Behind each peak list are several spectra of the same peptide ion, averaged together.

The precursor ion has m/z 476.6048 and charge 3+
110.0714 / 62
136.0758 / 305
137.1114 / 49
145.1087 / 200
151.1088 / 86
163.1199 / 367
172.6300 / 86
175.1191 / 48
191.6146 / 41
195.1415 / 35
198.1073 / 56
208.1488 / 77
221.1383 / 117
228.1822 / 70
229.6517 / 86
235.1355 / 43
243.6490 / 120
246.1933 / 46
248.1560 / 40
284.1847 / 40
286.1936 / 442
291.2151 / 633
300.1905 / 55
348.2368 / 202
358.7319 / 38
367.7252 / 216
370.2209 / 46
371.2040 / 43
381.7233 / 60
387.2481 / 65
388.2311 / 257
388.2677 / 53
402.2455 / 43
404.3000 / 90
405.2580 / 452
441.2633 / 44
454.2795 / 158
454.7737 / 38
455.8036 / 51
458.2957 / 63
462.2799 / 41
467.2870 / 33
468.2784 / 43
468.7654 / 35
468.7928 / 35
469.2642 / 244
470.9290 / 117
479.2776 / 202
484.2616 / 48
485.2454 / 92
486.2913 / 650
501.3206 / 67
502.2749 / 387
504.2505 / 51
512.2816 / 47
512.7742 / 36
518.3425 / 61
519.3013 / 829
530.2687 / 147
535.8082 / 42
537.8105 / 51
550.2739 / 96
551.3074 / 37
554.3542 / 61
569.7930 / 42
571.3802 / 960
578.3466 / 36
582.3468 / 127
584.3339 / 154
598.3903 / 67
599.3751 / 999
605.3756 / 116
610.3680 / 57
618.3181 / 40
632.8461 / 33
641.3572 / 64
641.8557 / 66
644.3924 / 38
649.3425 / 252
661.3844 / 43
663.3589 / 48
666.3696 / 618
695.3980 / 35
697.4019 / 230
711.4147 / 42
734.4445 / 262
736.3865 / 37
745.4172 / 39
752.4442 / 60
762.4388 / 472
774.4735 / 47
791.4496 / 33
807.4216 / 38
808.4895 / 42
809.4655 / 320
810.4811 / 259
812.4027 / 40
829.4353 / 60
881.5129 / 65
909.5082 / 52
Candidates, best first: {"(+144.10)-RANIYFNNK(+144.10)": "very high, 99%"}
Modifications: an iTRAQ 4-plex tag on the N-terminus and an iTRAQ 4-plex tag on K9
Theoretical neutral mass: 1426.7925 Da
Cleavages seen: 7 of 8
Order not fixed by the main ion series: A2-N3
Labelled peaks: 599.3751: b4 | 571.3802: a4 | 519.3013: y3 | 486.2913: b3 | 291.2151: y1 | 666.3696: y4 | 762.4388: b5 | 405.2580: y2 | 502.2749: y3-NH3 | 136.0758: immonium Y | 734.4445: a5 | 388.2311: y2-NH3 | 649.3425: y4-NH3 | 469.2642: b3-NH3 | 145.1087: intact tag | 582.3468: b4-NH3 | 243.6490: b3(2+) | 470.9290: precursor-NH3(3+) | 151.1088: b1(2+) | 387.2481: y2-H2O | 881.5129: a6 | 458.2957: a3 | 829.4353: y5 | 381.7233: b5(2+) | 300.1905: b4(2+) | 909.5082: b6 | 512.2816: b7(2+) | 235.1355: b3-NH3(2+) | 468.2784: b3-H2O | 812.4027: y5-NH3 | 745.4172: b5-NH3 | 512.7742: b7(2+) iso1

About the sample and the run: Source organism: Plasmodium falciparum. Fragmented by HCD.